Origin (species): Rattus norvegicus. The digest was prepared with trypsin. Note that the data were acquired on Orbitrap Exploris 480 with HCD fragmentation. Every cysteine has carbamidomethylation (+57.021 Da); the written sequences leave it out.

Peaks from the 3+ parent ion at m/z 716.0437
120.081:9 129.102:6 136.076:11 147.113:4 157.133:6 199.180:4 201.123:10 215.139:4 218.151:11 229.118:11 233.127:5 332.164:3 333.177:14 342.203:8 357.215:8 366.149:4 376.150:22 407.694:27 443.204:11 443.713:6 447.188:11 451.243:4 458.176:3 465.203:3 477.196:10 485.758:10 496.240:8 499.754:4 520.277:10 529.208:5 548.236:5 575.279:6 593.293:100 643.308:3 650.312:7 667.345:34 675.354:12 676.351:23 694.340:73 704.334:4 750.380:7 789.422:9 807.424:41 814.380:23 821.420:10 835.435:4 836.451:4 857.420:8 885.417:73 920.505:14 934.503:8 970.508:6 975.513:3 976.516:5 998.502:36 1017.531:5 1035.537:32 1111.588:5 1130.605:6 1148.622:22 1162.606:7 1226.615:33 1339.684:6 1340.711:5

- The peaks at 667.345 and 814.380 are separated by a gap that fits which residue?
  Observed 147.035, residue mass 147.035, matched to methionine (M) with oxidation.

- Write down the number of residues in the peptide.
  Its length is 18 residues.

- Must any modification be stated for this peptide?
  Yes. Present: oxidation on M6.

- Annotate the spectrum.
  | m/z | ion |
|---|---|
| 147.113 | y1 |
| 218.151 | y2 |
| 333.177 | y3 |
| 496.240 | y4 |
| 593.293 | y5 |
| 694.340 | y6 |
| 807.424 | y7 |
| 920.505 | y8 |
| 1035.537 | y9 |
| 1148.622 | y10 |
| 357.215 | b3 |
| 520.277 | b4 |
| 667.345 | b5 |
| 814.380 | b6 |
| 407.694 | b6++ |
| 885.417 | b7 |
| 998.502 | b8 |
| 499.754 | b8++ |
| 1111.588 | b9 |
| 1226.615 | b10 |
| 1339.684 | b11 |
| 129.102 | y1-H2O |
| 201.123 | y2-NH3 |
| 575.279 | y5-H2O |
| 1017.531 | y9-H2O |
| 1130.605 | y10-H2O |
| 650.312 | b5-NH3 |
| 750.380 | b6-CH4SO |
| 821.420 | b7-CH4SO |
| 934.503 | b8-CH4SO |
| 857.420 | a7 |
| 970.508 | a8 |
| 215.139 | internal-LT |
| 229.118 | internal-EV |
| 332.164 | internal-M(ox)AI |
| 342.203 | internal-IID |
| 366.149 | internal-FM(ox)A |
| 376.150 | internal-PYD |
| 447.188 | internal-PYDA |
| 458.176 | internal-YFM(ox) |
| 477.196 | internal-TPYD |
| 529.208 | internal-YFM(ox)A |
| 120.081 | imm F |
| 136.076 | imm Y |

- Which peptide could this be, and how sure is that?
  KEVYFM(ox)AIIDILTPYDAK
How sure: very high
Lower-ranked matches: none

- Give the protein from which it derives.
  Phosphatidylinositol 5-phosphate 4-kinase type-2 beta (Pip4k2b, O88377), residues 360 to 377.

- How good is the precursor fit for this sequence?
  The error is +1.2 ppm, given a calculated m/z of 716.0429.